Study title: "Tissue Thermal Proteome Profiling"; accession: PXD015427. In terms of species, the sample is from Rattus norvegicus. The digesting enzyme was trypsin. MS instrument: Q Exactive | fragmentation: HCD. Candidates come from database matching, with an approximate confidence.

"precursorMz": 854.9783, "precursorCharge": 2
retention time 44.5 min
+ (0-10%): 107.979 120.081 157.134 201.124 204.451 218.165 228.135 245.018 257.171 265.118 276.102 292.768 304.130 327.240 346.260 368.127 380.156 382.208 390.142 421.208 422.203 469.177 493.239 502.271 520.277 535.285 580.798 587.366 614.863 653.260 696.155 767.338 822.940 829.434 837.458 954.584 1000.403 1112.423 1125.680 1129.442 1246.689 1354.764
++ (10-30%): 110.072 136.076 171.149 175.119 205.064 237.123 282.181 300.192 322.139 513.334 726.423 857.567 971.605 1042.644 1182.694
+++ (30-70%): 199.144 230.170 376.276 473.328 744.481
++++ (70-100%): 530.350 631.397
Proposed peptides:
1. VVTYGM[Oxidation]ANLLTGPK[TMT6plex], 99%
Modifications: oxidation on M6 and a TMT 6/10/11-plex tag on K14; Mass error: -0.7 ppm; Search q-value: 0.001; Protein's organism: Rattus norvegicus; Order not shown by the fragments: Y4-G5
Assigned peaks: y1 = 376.276, y2 = 473.328, y3 = 530.350, y4 = 631.397, y5 = 744.481, y6 = 857.567, y7 = 971.605, y8 = 1042.644, b2 = 199.144, b3 = 300.192, b5 = 520.277, y7-NH3 = 954.584, y9-CH4SO = 1125.680, b3-H2O = 282.181, b5-H2O = 502.271, a2 = 171.149, internal VT = 201.124, internal GM[Oxidation] = 205.064, internal NL = 228.135, internal TY-CO = 237.123, internal TY = 265.118, internal GM[Oxidation]A = 276.102, internal TYG-H2O = 304.130, internal TYG = 322.139, internal YGM[Oxidation] = 368.127, internal GM[Oxidation]AN = 390.142, internal VTYG = 421.208, internal TYGM[Oxidation] = 469.177, imm Y = 136.076, tag ion = 230.170